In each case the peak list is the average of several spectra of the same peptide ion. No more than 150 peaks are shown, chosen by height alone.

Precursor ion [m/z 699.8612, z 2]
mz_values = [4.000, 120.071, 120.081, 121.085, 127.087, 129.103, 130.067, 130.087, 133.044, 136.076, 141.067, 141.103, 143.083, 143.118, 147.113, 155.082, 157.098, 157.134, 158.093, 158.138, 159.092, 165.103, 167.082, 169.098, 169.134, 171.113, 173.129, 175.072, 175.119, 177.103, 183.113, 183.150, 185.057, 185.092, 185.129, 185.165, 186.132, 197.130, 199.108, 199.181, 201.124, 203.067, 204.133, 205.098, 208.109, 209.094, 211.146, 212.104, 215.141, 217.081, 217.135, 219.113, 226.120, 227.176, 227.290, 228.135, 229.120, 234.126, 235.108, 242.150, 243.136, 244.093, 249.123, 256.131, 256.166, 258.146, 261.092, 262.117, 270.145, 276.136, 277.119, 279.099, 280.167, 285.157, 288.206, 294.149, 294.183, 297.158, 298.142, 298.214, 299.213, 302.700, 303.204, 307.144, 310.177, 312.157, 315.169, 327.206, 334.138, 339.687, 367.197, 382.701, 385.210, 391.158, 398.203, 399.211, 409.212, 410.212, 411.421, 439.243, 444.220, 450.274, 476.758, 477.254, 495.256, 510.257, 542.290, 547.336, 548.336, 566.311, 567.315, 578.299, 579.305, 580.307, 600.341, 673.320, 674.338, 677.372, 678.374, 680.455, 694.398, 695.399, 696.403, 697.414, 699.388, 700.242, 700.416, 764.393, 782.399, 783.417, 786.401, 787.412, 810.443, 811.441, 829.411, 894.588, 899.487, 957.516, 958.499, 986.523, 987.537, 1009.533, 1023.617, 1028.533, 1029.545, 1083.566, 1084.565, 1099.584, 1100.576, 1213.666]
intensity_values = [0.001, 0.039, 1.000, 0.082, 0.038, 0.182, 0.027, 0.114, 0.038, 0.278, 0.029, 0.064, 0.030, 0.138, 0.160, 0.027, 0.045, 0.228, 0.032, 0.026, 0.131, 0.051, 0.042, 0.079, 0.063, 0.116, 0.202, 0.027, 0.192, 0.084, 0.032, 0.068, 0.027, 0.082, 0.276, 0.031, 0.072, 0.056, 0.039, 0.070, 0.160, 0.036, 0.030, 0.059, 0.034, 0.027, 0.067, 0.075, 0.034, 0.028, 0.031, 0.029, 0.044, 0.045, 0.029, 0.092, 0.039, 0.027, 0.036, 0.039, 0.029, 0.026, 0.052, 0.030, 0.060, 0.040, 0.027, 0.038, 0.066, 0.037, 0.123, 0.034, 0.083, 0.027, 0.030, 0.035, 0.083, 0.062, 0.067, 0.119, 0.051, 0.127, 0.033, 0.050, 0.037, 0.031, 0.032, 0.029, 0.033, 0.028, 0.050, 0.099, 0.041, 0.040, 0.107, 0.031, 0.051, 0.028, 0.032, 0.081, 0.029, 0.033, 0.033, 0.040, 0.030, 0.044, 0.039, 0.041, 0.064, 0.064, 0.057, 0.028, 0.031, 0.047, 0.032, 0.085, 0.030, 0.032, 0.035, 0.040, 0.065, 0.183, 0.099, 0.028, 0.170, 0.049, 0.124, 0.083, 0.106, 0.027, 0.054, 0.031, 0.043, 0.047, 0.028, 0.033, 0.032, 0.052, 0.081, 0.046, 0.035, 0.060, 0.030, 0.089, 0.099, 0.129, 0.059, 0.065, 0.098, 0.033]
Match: DSLPSLIYTDFK [almost certain, 99%]
Protein: Sigma-E factor regulatory protein RseB (rseB, P0AFX9); Position in protein: 109-120
Fragment assignments: 120.08 = immonium F, 121.09 = immonium F 13C, 129.10 = y1-H2O, 130.09 = y1-NH3, 136.08 = immonium Y, 147.11 = y1, 175.07 = a2, 185.06 = b2-H2O, 203.07 = b2, 294.18 = y2, 298.14 = b3-H2O, 385.21 = int(SLPS), 409.21 = y3, 410.21 = y3 13C, 510.26 = y4, 542.29 = y9²⁺, 673.32 = y5, 786.40 = y6, 787.41 = y6 13C, 899.49 = y7, 986.52 = y8, 987.54 = y8 13C, 1083.57 = y9, 1084.57 = y9 13C

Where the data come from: Material from Escherichia coli was analysed. Fragmentation was carried out by HCD.